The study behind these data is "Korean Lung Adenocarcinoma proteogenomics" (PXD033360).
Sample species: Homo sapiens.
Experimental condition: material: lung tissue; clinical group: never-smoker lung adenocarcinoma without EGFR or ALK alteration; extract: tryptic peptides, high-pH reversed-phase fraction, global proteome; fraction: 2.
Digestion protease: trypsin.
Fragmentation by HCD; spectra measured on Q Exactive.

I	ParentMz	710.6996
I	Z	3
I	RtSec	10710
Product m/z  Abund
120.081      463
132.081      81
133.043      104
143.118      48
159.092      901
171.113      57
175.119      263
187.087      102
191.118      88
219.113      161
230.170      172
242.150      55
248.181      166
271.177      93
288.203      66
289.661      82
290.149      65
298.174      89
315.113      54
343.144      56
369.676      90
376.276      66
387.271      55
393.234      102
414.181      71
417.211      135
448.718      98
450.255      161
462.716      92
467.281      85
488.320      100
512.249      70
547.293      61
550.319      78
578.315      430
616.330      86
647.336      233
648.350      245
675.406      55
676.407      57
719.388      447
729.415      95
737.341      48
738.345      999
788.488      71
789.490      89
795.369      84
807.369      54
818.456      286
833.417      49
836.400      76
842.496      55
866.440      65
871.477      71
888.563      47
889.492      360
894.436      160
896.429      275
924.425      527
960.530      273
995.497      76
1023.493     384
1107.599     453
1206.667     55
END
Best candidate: (tmt)-YGQC(cam)WVFAAVAC(cam)TVLR
Estimated confidence: 0.99
Elemental formula: C94[13C]4H149N24[15N]O24S2 | Monoisotopic mass: 2129.0753 Da | Precursor mass error: +0.8 ppm | Matched intensity: 74% | Bonds covered: 15 of 15 | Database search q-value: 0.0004 | Species: Homo sapiens
Ion assignments: 120.081 -> imm(F), 133.043 -> imm(C(cam)), 143.118 -> internal-AV-CO, 159.092 -> imm(W), 171.113 -> internal-AV, 175.119 -> y1, 191.118 -> internal-FA-CO, 219.113 -> internal-FA, 230.170 -> cleaved tag, 242.150 -> internal-AAV, 271.177 -> y2-NH3, 288.203 -> y2, 290.149 -> internal-FAA, 387.271 -> y3, 393.234 -> b1, 450.255 -> b2, 488.320 -> y4, 550.319 -> a3, 578.315 -> b3, 648.350 -> y5, 719.388 -> y6, 738.345 -> b4, 818.456 -> y7, 871.477 -> y8-H2O, 889.492 -> y8, 896.429 -> a5, 924.425 -> b5, 960.530 -> y9, 995.497 -> a6, 1023.493 -> b6, 1107.599 -> y10, 1206.667 -> y11